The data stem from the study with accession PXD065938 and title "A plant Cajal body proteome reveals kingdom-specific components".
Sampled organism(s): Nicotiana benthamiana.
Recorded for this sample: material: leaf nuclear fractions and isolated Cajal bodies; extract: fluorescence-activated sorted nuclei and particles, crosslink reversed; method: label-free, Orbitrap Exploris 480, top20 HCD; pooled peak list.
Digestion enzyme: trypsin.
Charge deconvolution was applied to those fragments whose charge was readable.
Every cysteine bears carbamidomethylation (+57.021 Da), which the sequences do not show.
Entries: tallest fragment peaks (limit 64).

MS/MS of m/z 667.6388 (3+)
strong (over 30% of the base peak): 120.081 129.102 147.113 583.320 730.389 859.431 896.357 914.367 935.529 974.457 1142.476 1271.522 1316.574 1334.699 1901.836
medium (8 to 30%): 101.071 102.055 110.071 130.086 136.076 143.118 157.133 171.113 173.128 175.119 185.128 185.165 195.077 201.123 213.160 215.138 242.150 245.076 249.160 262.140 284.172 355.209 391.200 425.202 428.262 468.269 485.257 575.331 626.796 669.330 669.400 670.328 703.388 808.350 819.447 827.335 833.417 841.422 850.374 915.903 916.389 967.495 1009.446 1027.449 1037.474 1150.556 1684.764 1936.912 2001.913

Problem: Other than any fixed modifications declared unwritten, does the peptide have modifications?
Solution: Yes, this peptide has oxidation on M3.

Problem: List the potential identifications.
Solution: VAM(+15.99)GHEGESLDEFVEAHK
Conf.: 98%

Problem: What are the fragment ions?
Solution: [(102.055, "immonium E"), (110.071, "immonium H"), (120.081, "immonium F"), (129.102, "y1-H2O"), (130.086, "y1-NH3"), (143.118, "a2"), (147.113, "y1"), (171.113, "b2"), (173.128, "SL-CO internal"), (201.123, "SL internal"), (245.076, "DE internal"), (284.172, "y2"), (355.209, "y3"), (583.320, "y5"), (730.389, "y6"), (827.335, "b8"), (841.422, "y7-H2O"), (850.374, "b16-H2O(2+)"), (859.431, "y7"), (896.357, "b9-H2O"), (914.367, "b9"), (915.903, "y16(2+)"), (974.457, "y8"), (1009.446, "b10-H2O"), (1027.449, "b10"), (1142.476, "b11"), (1271.522, "b12"), (1901.836, "y17")]